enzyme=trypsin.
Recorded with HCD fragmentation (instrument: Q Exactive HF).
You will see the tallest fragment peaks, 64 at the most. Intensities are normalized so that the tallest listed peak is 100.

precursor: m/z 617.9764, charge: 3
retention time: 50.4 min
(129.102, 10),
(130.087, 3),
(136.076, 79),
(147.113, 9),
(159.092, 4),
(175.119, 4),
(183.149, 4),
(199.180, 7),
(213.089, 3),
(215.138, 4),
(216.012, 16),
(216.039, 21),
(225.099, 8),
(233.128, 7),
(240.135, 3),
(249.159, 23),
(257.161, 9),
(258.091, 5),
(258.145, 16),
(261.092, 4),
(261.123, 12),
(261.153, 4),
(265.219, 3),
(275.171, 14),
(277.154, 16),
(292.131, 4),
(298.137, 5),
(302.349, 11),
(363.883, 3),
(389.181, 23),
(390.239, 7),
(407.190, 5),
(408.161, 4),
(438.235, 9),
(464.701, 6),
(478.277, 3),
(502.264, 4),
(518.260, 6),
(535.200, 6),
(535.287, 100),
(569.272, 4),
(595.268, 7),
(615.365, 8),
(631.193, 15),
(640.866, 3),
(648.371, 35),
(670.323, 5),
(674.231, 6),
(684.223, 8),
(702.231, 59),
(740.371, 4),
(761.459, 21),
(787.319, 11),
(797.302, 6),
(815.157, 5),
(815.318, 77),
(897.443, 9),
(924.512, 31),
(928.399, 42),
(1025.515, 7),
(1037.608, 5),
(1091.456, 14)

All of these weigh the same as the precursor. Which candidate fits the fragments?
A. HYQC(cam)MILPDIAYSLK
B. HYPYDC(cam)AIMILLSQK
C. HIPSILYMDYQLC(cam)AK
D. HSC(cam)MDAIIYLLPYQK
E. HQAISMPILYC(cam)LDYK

Best fit: D

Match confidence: high, 99%
Explained peaks: y1-H2O (129.102); y1-NH3 (130.087); imm(Y) (136.076); y1 (147.113); b2 (225.099); int(PY-CO) (233.128); int(IY-CO) (249.159); y2-H2O (257.161); y2-NH3 (258.145); int(PY) (261.123); y2 (275.171); int(IY) (277.154); int(YQ) (292.131); int(PYQ) (389.181); int(IIY) (390.239); b7^2 (408.161); y3 (438.235); b8^2 (464.701); int(LPYQ) (502.264); y4-NH3 (518.260); y4 (535.287); b5 (631.193); y5 (648.371); b6-H2O (684.223); b6 (702.231); y6 (761.459); a7 (787.319); b7-H2O (797.302); b7 (815.318); y7 (924.512); b8 (928.399); y8 (1037.608); b9 (1091.456)